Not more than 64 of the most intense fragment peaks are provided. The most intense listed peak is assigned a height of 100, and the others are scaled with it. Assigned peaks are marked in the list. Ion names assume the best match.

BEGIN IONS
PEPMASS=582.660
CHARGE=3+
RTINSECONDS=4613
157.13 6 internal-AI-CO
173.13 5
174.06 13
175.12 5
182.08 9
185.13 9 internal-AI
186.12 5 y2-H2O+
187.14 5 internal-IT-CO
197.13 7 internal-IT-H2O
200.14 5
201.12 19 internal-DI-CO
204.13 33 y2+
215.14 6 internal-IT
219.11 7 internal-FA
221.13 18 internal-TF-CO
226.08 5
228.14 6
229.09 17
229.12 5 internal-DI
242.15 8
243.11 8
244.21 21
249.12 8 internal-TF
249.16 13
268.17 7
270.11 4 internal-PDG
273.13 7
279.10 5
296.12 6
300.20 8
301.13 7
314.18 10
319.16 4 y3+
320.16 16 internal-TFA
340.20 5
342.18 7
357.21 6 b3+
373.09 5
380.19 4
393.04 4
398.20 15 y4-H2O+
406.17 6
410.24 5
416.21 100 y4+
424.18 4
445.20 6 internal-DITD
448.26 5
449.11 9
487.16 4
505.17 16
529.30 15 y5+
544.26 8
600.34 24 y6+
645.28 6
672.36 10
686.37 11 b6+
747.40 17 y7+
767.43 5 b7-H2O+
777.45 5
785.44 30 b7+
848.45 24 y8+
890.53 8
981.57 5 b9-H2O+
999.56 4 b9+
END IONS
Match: IKDITDVITFAIPDGK
Reliability: near certain, 99%
Mods: none
Formula: C80H132N18O25
Monoisotopic mass: 1744.9611 Da
Backbone bonds with an ion: 10 of 15
Precursor neutral mass: 1744.958 Da
Residues whose order the peaks leave open: I1-D3, I4-D6, G15-K16

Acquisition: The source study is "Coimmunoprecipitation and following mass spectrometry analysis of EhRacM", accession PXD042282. Species: Entamoeba histolytica HM-1:IMSS. The study asks which proteins bind the Rho small GTPase EhRacM, a negative regulator of macropinocytosis in Entamoeba histolytica. HA-tagged EhRacM and an empty HA vector (mock) were expressed in trophozoites, crosslinked, and immunoprecipitated with anti-HA. Three independent co-IP pairs were analysed by shotgun proteomics. For digestion, trypsin was used. For these measurements the instrument was Orbitrap Fusion Lumos.